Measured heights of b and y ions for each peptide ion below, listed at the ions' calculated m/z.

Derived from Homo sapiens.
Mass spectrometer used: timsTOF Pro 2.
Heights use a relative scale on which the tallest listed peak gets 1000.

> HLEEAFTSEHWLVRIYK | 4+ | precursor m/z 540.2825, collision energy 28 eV
251.1503	336 b2,
310.1761	460 y2,
414.6980	646 b7++,
423.2602	558 y3,
489.3002	571 y7++,
509.2354	1000 b4,
557.8297	372 y8++,
580.2725	624 b5,
622.3510	597 y9++,
665.8669	500 y10++,
678.4297	460 y5,
716.3908	695 y11++,
727.3409	270 b6,
791.5138	447 y6,
868.4312	199 b14++,
915.4207	341 b8,
977.5931	155 y7,
1044.4633	261 b9,
1114.6520	279 y8

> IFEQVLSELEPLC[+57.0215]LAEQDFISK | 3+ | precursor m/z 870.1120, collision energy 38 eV
234.1448	517 y2,
247.6523	42 y4++,
261.1598	695 b2,
347.2289	314 y3,
494.2973	408 y4,
518.2609	709 b4,
525.7769	840 y9++,
605.7922	620 y10++,
609.3243	366 y5,
617.3293	808 b5,
710.8607	1000 y12++,
730.4134	460 b6,
737.3828	423 y6,
775.3820	343 y13++,
817.4454	441 b7,
866.4254	498 y7,
896.4453	197 y15++,
937.4625	469 y8,
939.9613	559 y16++,
946.4880	465 b8,
996.5034	465 y17++,
1046.0376	183 y18++,
1050.5466	502 y9,
1059.5721	469 b9,
1174.5881	526 y20++,
1188.6146	441 b10,
1210.5773	343 y10,
1285.6675	221 b11,
1323.6613	225 y11,
1398.7515	183 b12,
1420.7141	131 y12,
1549.7567	221 y13,
1558.7821	188 b13

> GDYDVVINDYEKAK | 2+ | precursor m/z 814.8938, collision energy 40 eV
336.1190	399 b3,
346.2449	341 y3,
451.1460	875 b4,
475.2875	519 y4,
550.2144	1000 b5,
638.3508	414 y5,
649.2828	356 b6,
753.3777	500 y6,
762.3668	375 b7,
867.4207	582 y7,
980.5048	615 y8,
1079.5731	370 y9,
1154.5000	341 b10,
1178.6416	308 y10,
1293.6685	404 y11,
1411.6376	428 b12,
1482.6747	240 b13

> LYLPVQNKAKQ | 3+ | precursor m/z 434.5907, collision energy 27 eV
408.2403	891 y7++,
456.7667	1000 y8++,
474.3035	352 y4,
487.2915	820 b4,
513.3087	844 y9++,
588.3464	648 y5,
716.4050	602 y6,
815.4734	195 y7,
912.5261	398 y8

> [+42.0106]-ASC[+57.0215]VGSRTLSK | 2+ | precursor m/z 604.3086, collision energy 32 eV
201.0870	392 b2,
347.2289	142 y3,
361.1176	564 b3,
460.1860	583 b4,
604.3777	471 y5,
691.4097	1000 y6,
748.4312	917 y7,
847.4996	814 y8,
861.3883	427 b8,
974.4724	427 b9,
1007.5302	412 y9,
1061.5044	260 b10,
1094.5623	377 y10

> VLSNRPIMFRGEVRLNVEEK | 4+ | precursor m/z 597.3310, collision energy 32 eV
213.1598	535 b2,
276.1554	348 y2,
300.1918	497 b3,
334.1979	604 b6++,
366.2003	551 y6++,
493.7851	973 y8++,
570.3358	529 b5,
586.8171	898 y10++,
618.3093	578 y5,
667.3886	732 b6,
700.8770	1000 b12++,
731.3934	428 y6,
738.4019	770 y12++,
803.9221	193 y13++,
908.9905	674 y15++,
911.5131	160 b8,
1056.0808	53 b18++

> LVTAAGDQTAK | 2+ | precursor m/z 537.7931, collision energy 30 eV
314.2074	484 b3,
319.1976	281 y3,
385.2445	98 b4,
456.2816	488 b5,
562.2831	394 y5,
619.3046	268 y6,
690.3417	557 y7,
761.3788	646 y8,
862.4265	1000 y9,
961.4949	350 y10

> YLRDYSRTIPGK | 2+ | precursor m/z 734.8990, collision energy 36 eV
301.1870	279 y3,
433.2558	504 b3,
515.3188	1000 y5,
548.2827	744 b4,
798.3781	535 b6,
921.5153	612 y8,
954.4792	310 b7,
1036.5422	178 y9,
1168.6110	465 b9

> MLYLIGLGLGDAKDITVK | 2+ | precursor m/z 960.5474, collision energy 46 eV
245.1318	816 b2,
408.1952	1000 b3,
521.2792	479 b4,
575.3399	574 y5,
634.3633	746 b5,
691.3848	834 b6,
774.4720	183 y7,
804.4688	734 b7,
861.4903	598 b8,
889.4989	562 y8,
946.5204	740 y9,
974.5743	473 b9,
1031.5958	574 b10,
1116.6260	195 y11,
1229.7100	414 y12,
1286.7314	491 y13,
1399.8156	337 y14,
1460.7817	580 b14,
1512.8995	704 y15

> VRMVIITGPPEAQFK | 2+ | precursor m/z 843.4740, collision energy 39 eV
422.2398	811 y3,
486.2857	224 b4,
493.2769	767 y4,
599.3698	802 b5,
712.4539	836 b6,
719.3723	1000 y6,
813.5015	483 b7,
870.5229	509 b8,
873.4465	319 y8,
974.4942	629 y9,
1087.5782	129 y10,
1193.6711	828 b11,
1392.7667	698 b13,
1539.8352	759 b14

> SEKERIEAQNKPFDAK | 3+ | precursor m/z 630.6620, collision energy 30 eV
436.7272	482 b7++,
509.7694	795 y9++,
574.2908	868 y10++,
577.2980	434 y5,
593.2966	699 b10++,
630.3206	385 b5,
630.8328	626 y11++,
657.3441	910 b11++,
705.3930	325 y6,
773.4046	120 y13++,
819.4359	235 y7,
836.9181	1000 b14++,
837.4521	626 y14++,
872.4366	476 b15++,
872.4472	614 b7,
943.4843	60 b8,
1071.5430	374 b9,
1185.5858	319 b10